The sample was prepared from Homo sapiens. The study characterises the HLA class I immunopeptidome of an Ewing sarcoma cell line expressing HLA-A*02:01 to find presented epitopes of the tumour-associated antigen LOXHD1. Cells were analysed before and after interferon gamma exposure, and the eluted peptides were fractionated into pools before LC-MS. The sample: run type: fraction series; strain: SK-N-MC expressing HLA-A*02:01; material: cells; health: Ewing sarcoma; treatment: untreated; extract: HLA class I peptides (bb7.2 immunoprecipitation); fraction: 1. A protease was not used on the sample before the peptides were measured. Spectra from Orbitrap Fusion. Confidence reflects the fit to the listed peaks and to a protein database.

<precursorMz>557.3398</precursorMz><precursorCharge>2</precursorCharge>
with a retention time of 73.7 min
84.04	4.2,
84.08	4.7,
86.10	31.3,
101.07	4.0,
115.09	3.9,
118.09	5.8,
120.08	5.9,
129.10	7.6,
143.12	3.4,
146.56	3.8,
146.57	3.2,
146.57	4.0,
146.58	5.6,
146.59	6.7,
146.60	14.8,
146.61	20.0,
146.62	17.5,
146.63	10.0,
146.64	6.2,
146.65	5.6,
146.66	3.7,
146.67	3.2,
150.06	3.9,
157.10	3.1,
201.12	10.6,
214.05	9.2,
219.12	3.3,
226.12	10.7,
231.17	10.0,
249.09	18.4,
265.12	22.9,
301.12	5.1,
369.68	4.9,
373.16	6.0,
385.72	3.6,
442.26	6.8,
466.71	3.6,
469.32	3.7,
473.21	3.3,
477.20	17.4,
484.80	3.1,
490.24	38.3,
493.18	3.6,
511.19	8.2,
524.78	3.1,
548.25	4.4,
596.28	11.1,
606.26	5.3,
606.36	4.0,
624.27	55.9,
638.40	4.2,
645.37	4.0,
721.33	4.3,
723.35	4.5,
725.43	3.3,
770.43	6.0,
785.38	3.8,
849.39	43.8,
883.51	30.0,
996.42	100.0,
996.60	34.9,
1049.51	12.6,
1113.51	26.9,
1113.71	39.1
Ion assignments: 118.09 = y1, 231.17 = y2, 645.37 = y6, 469.32 = b4, 770.43 = b7, 385.72 = b7(2+), 883.51 = b8, 442.26 = b8(2+), 996.60 = b9, 84.08 = imm. K-17, 86.10 = imm. L/I
Candidates, best first:
- KIINPM[Oxidation]GLLV - 90%
PTMs: oxidation on M6; Calculated monoisotopic mass: 1112.6628 Da; Error: +2.1 ppm; Explained intensity: 18%; From protein: Large ribosomal subunit protein mL44 (MRPL44, Q9H9J2); Location: 233-242; Protein's organism: Homo sapiens; Order taken from the database: K1-N4, P5-G7